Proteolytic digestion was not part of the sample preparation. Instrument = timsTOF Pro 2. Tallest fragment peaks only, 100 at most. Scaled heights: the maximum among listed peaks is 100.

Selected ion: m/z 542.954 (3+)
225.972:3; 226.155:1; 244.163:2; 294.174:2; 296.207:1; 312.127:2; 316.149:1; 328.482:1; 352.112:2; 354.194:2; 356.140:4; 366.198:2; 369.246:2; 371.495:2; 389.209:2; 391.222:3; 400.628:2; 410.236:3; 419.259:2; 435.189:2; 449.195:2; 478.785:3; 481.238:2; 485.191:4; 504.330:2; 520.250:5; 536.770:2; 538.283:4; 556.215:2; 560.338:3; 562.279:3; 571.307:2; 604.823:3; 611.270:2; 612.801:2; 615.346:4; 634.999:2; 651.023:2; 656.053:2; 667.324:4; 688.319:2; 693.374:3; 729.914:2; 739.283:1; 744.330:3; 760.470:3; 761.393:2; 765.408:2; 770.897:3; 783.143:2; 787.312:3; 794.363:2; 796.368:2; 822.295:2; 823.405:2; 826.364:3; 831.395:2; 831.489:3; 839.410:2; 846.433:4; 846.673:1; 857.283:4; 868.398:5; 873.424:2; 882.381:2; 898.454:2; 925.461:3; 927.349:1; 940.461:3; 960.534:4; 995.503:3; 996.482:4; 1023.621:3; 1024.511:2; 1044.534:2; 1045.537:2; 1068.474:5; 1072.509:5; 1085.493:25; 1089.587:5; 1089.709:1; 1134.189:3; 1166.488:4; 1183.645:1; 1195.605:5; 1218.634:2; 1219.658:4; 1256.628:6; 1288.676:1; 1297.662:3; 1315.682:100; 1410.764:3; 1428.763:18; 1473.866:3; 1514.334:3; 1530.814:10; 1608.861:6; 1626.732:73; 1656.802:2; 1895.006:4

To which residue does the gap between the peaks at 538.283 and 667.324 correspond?
Spacing 129.041 -> glutamate (E), residue mass 129.043.

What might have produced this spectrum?
PTLPEEEAKQLFPK
Chance of being right: 0.99

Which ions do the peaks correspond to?
y11 (1315.682); y12 (1428.763); y9 (1089.587); b5 (538.283); int(PEE) (356.140); y8 (960.534); y5-NH3 (615.346); b6 (667.324); int(PEEE) (485.191); y3 (391.222); y11-H2O (1297.662); b9 (995.503); y6 (760.470); y7 (831.489); b10++ (562.279); y12-H2O (1410.764); int(PEEEA) (556.215); y2 (244.163); b3-H2O (294.174); y13++ (765.408); int(QLF) (389.209); b7 (796.368); y10 (1218.634); y2-H2O (226.155)

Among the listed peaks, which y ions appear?
y2, y3, y6, y7, y8, y9, y10, y11, y12 and y13.

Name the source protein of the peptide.
Peroxiredoxin-6 (Prdx6, O35244), residues 191 to 204.

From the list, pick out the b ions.
b5, b6, b7, b9 and b10.

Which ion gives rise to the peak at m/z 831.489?
m/z: 831.489 | Ion: y7 | Description: the last 7 residues (AKQLFPK), charge 1+